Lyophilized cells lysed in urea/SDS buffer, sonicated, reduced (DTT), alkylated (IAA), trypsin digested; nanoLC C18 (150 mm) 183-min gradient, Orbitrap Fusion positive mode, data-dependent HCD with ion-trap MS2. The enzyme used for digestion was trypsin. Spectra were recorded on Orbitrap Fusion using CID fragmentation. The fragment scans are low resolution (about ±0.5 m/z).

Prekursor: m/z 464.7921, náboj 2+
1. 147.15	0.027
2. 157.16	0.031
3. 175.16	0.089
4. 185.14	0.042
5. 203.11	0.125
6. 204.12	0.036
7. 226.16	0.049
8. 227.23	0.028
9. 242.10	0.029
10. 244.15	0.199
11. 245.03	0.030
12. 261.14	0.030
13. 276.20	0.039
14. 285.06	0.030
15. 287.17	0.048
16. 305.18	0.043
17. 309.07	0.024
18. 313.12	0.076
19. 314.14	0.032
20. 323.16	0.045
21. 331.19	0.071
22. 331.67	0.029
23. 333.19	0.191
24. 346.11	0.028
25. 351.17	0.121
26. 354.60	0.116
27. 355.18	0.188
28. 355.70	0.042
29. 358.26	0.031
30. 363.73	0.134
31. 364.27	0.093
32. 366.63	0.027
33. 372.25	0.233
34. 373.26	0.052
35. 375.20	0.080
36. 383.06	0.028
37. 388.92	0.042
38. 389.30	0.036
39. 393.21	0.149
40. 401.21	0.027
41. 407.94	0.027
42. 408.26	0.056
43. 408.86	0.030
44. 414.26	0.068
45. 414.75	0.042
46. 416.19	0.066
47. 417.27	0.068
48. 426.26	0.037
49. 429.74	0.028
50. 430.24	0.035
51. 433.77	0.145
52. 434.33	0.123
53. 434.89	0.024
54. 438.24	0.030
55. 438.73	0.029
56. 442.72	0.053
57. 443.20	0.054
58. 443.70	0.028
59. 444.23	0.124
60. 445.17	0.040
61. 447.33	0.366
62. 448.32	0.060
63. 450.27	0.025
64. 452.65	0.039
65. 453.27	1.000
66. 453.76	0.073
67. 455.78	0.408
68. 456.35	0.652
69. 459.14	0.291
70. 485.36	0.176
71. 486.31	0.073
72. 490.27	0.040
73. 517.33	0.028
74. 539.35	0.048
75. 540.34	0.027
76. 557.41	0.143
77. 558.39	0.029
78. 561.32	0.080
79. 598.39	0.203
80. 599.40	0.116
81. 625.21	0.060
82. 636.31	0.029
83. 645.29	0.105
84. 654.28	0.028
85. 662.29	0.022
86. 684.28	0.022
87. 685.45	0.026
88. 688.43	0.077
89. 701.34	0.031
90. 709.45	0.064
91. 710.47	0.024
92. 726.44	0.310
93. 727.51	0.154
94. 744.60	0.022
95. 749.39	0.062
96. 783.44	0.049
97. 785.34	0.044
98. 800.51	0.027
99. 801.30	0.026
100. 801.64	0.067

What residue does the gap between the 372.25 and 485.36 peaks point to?
The step is 113.11; leucine or isoleucine (L/I) has residue mass 113.08 and matches it.

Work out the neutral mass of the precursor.
The value is 927.570 Da, the product of (m/z − 1.00728) and 2.

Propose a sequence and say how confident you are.
TTQLLKPK
Certainty: 0.99

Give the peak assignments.
147.15 = y_1, 175.16 = a_2, 185.14 = b_2-H2O, 203.11 = b_2, 226.16 = y_2-H2O, 244.15 = y_2, 313.12 = b_3-H2O, 331.19 = b_3, 355.18 = y_3-NH3, 363.73 = y_6^2, 372.25 = y_3, 373.26 = y_3 M+1, 426.26 = b_4-H2O, 444.23 = b_4, 445.17 = b_4 M+1, 455.78 = parent-H2O^2, 485.36 = y_4, 486.31 = y_4 M+1, 539.35 = b_5-H2O, 557.41 = b_5, 558.39 = b_5 M+1, 598.39 = y_5, 685.45 = b_6, 709.45 = y_6-NH3, 710.47 = y_6-NH3 M+1, 726.44 = y_6, 727.51 = y_6 M+1

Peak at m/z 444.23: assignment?
For m/z 444.23, the assignment is b_4: the first 4 residues (TTQL), charge 1+.

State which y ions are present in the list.
y1, y2, y3, y4, y5 and y6.

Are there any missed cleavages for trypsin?
Zero.

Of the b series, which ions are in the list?
b2, b3, b4, b5 and b6.